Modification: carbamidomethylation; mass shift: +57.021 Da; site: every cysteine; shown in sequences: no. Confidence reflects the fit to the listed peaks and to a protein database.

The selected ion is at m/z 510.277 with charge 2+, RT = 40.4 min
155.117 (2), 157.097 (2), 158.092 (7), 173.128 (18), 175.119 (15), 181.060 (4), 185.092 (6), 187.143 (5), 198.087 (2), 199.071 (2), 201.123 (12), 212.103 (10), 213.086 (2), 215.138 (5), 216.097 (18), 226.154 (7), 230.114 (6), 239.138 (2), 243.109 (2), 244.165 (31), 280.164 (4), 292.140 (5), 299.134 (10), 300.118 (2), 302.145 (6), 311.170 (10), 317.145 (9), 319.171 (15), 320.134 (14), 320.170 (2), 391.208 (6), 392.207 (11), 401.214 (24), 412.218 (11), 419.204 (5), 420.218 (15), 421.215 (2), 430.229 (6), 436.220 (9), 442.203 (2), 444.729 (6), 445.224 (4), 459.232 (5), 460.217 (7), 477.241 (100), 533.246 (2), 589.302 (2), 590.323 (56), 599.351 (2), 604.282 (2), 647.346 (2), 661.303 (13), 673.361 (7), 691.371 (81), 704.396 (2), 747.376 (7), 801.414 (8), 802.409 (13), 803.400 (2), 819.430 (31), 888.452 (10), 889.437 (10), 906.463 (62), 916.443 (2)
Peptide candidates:
#1 ISQTLGTGSR - 99%
Mods: none
Backbone bonds with an ion: 8 of 9
Protein: 3-dehydroquinate dehydratase (SPO1135, Q5LUB9)
Species: Ruegeria pomeroyi
Interpreted peaks: y(1)-NH3+ at 158.092, a(2)+ at 173.128, y(1)+ at 175.119, int. TL-CO at 187.143, int. SQ-H2O at 198.087, b(2)+ at 201.123, int. QT-H2O at 212.103, int. TL at 215.138, int. SQ at 216.097, int. QT at 230.114, int. SQT-H2O at 299.134, y(3)-NH3+ at 302.145, b(3)-H2O+ at 311.170, int. SQT at 317.145, y(3)+ at 319.171, y(8)-H2O++ at 401.214, b(4)-H2O+ at 412.218, y(4)+ at 420.218, b(4)+ at 430.229, y(9)-H2O++ at 444.729, y(9)-NH3++ at 445.224, y(5)-H2O+ at 459.232, y(5)-NH3+ at 460.217, y(5)+ at 477.241, y(6)+ at 590.323, y(7)-H2O+ at 673.361, y(7)+ at 691.371, y(8)-H2O+ at 801.414, y(8)-NH3+ at 802.409, y(8)+ at 819.430, y(9)-H2O+ at 888.452, y(9)-NH3+ at 889.437, y(9)+ at 906.463

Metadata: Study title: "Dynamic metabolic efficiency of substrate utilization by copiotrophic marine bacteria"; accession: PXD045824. The study covers Alteromonas macleodii and Ruegeria pomeroyi DSS-3. Conditions of this sample: strain: DSS-3; material: cells; medium: acetate. Digestion: trypsin. The spectra were recorded on Orbitrap Fusion.